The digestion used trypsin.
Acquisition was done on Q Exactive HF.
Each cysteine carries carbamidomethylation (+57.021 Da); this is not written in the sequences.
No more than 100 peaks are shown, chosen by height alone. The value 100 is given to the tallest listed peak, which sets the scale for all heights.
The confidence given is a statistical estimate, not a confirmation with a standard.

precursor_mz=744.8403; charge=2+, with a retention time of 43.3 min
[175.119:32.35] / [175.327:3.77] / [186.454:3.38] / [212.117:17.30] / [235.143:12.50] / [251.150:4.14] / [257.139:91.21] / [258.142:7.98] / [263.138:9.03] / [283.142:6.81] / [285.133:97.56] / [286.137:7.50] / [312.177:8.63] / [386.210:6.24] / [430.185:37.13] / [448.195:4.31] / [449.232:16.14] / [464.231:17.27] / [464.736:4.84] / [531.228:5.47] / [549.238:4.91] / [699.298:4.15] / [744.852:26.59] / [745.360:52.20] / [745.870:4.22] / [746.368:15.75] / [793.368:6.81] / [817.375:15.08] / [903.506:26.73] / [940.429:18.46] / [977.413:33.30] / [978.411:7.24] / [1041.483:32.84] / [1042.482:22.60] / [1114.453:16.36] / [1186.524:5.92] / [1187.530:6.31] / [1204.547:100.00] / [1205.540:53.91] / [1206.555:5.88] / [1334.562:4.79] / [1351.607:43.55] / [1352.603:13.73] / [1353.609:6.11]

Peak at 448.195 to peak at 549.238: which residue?
The difference is 101.043, which corresponds to threonine (T), residue mass 101.048.

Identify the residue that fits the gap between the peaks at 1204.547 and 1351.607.
Spacing 147.060 -> phenylalanine (F), residue mass 147.068.

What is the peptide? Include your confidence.
HFYTFTNEHHR
Estimated probability: 99%

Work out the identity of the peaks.
y1 (175.119), a2 (257.139), a2 M+1 (258.142), b2 (285.133), b2 M+1 (286.137), y2 (312.177), b3-H2O (430.185), b3 (448.195), y3 (449.232), b4-H2O (531.228), b4 (549.238), y6 (793.368), y7 (940.429), y8 (1041.483), y8 M+1 (1042.482), y9-H2O (1186.524), y9-NH3 (1187.530), y9 (1204.547), y9 M+1 (1205.540), y10 (1351.607), y10 M+1 (1352.603), y10 M+2 (1353.609)

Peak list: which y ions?
y1, y2, y3, y6, y7, y8, y9 and y10.

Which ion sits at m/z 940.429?
The ion y7 accounts for m/z 940.429: the last 7 residues (FTNEHHR), charge 1+.